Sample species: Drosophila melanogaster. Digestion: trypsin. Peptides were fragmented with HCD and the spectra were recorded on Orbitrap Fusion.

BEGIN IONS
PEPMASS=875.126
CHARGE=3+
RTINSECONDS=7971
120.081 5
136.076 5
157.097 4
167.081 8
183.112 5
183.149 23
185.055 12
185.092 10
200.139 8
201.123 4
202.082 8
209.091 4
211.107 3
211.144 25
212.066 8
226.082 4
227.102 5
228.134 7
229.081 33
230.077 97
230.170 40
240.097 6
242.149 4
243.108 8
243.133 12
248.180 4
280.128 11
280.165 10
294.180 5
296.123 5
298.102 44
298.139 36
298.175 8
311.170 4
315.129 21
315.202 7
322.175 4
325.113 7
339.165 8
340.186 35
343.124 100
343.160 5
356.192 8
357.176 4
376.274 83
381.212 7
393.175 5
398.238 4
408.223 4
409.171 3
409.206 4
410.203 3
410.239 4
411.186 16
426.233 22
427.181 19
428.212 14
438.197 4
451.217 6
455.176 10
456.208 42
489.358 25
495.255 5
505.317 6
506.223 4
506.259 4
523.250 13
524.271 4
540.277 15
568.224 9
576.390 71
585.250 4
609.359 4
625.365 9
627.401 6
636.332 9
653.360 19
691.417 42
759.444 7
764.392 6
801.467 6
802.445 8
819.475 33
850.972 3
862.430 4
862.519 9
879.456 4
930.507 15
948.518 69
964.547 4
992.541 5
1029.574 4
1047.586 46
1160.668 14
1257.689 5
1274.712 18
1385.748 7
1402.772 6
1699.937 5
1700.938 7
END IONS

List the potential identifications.
1. [Acetyl]-ADNLEPLEPSLQNLVEQDSLK[TMT6plex], very high

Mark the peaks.
b3 at 343.124, int(DN) at 230.077, y1 at 376.274, y3 at 576.390, y6 at 948.518, y7 at 1047.586, y4 at 691.417, b4 at 456.208, cleaved tag at 230.170, int(LEP) at 340.186, y5 at 819.475, b2 at 229.081, int(PL) at 211.144, y2 at 489.358, int(PL-CO) at 183.149, int(PSLQ) at 426.233, a3 at 315.129, int(PSLQNL) at 653.360, y9 at 1274.712, y6-H2O at 930.507, int(PSLQN) at 540.277, y8 at 1160.668, a4 at 428.212, int(LE) at 243.133, int(PSL-H2O) at 280.165, int(PS) at 185.092, b5-NH3 at 568.224, int(PS-H2O) at 167.081, y5-NH3 at 802.445, int(QN) at 243.108, int(PSL) at 298.175, int(NL-CO) at 200.139, int(DN-CO) at 202.082, int(NLE-H2O) at 339.165, int(LQN) at 356.192, y10-NH3 at 1385.748, b3-H2O at 325.113, y13 M+1 at 1700.938, int(NL) at 228.134, y10 at 1402.772, y5-H2O at 801.467, int(SL-H2O) at 183.112, int(EP) at 227.102, y9-NH3 at 1257.689, y13 at 1699.937, int(DNL) at 343.160, int(SL) at 201.123, int(NLE) at 357.176, b5 at 585.250, int(LQ) at 242.149, y5(2+) at 410.239, int(PS-CO) at 157.097, y7-H2O at 1029.574, int(PLEPS) at 524.271, int(EP-H2O) at 209.091, int(LEP-H2O) at 322.175, b4-H2O at 438.197

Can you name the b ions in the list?
b2, b3, b4 and b5.

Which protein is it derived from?
ATPase ASNA1 homolog (CG1598, Q7JWD3), residues 2 to 22.

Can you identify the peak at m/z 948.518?
The ion y6 gives the peak at m/z 948.518; it corresponds to the last 6 residues (EQDSLK), charge 1+.